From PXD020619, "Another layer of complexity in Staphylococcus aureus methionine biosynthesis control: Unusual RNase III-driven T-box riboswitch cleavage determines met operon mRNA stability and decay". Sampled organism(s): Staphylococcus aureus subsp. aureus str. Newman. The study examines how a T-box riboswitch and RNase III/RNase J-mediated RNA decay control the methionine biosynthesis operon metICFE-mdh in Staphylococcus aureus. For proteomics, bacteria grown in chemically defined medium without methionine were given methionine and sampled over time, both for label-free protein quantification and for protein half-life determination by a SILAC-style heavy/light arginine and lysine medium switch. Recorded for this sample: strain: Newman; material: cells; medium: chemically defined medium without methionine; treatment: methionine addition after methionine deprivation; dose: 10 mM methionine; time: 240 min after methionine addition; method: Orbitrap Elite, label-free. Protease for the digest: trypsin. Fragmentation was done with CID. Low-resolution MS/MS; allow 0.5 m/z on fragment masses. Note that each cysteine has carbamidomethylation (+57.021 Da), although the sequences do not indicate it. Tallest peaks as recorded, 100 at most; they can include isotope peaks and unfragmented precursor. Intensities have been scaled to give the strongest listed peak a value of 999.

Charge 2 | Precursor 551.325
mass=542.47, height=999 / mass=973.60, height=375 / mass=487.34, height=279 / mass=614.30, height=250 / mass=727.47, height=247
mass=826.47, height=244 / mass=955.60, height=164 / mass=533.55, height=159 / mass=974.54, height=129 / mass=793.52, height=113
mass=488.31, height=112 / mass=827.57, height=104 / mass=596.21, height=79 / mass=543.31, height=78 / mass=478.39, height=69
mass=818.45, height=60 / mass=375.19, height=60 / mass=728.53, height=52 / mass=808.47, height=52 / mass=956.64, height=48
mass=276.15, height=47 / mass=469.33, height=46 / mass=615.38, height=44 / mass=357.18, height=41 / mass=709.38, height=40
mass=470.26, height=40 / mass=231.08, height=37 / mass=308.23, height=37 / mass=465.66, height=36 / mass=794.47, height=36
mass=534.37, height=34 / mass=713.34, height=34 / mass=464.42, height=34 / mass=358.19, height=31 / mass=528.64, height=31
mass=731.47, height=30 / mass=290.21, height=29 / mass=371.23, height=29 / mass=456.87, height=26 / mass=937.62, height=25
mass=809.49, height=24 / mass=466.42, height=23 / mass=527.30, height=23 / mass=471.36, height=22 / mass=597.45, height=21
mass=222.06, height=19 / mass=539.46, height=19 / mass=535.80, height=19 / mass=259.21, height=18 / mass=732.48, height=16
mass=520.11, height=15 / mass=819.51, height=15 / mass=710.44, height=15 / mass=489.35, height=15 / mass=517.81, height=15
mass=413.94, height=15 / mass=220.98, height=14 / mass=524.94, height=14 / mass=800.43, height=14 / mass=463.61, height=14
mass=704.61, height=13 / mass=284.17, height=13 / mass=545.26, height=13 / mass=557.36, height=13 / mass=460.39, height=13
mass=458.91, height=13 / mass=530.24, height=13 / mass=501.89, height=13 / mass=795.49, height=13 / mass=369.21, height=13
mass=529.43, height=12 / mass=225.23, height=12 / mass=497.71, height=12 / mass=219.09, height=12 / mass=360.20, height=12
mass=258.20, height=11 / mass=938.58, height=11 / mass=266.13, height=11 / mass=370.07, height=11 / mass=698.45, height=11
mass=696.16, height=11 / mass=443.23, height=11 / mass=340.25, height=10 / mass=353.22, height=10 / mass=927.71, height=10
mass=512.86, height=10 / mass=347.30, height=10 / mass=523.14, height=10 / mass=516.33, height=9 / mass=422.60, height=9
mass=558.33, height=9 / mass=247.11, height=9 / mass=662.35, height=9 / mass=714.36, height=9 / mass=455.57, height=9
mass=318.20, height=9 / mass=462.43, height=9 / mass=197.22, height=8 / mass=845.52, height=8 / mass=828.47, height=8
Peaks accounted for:
b2 276.15
b3-H2O 357.18
y3 371.23
b3 375.19
y9++ 487.34
b4 488.31
b4 13C 489.35
b5-H2O 527.30
p-H2O++ 542.47
y6-H2O 596.21
y6 614.30
y7-H2O 709.38
y7-H2O 13C 710.44
b7-H2O 713.34
y7 727.47
y7 13C 728.53
b7 731.47
b7 13C 732.48
y8-H2O 808.47
b8 818.45
b8 13C 819.51
y8 826.47
y8 13C 827.57
b9-H2O 937.62
b9 955.60
b9 13C 956.64
y9 973.60
y9 13C 974.54
Leading candidate: KFVLGSVSHK (confidence 0.99)
PTMs: none; Elemental formula: C51H84N14O13; Calculated monoisotopic mass: 1100.6342 Da; Backbone bonds with an ion: 7 of 9; Protein: Universal stress protein family protein (NWMN_1600, A0A0H3K8R0); Protein's organism: Staphylococcus aureus; Order not fixed by the main ion series: G5-V7